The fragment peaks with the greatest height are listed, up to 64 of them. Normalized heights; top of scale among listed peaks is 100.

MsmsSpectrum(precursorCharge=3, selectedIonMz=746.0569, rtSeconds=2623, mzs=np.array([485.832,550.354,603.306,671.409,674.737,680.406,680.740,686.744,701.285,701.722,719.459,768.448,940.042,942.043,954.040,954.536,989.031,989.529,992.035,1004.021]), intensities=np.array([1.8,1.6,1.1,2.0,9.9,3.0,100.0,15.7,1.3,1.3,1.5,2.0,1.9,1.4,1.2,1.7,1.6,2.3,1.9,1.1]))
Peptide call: (tmtpro)-S(ph)NDRLS(ph)ESK(tmtpro)K(tmtpro) - 85%
Modified residues: a TMTpro tag on the N-terminus, phosphorylation on S1, phosphorylation on S6, a TMTpro tag on K9 and a TMTpro tag on K10
Chemical formula: C70[13C]21H159N19[15N]6O34P2
Precursor mass error: +0.2 ppm
Backbone bonds with an ion: 3 of 9
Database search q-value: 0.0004
From protein: Serine/arginine-rich splicing factor 4 (PF3D7_1022400, Q8IJI0)
Location: 410-419
Observed mass: 2235.149 Da
Annotation:
m/z 485.832: y3(2+)
m/z 550.354: y4(2+)
m/z 603.306: b3-H3PO4
m/z 701.285: b3
m/z 719.459: y7-H3PO4(2+)
m/z 768.448: y7(2+)

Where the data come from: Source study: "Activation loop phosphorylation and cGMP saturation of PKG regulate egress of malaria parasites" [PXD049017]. Origin (species): Plasmodium falciparum 3D7. Recorded for this sample: strain: 3D7; material: schizonts; treatment: compound 2 for 2 h then washout for 15 min; extract: phosphopeptides (SMOAC TiO2 and Fe-NTA), high pH reversed-phase fraction; tmt mix: PKG-GFP control, pkg T695A and pkg T695E lines (rapamycin treated), 3 biological x 2 technical replicates; fraction: 4. The protease used was trypsin. Acquisition details: instrument Orbitrap Eclipse, fragmentation CID.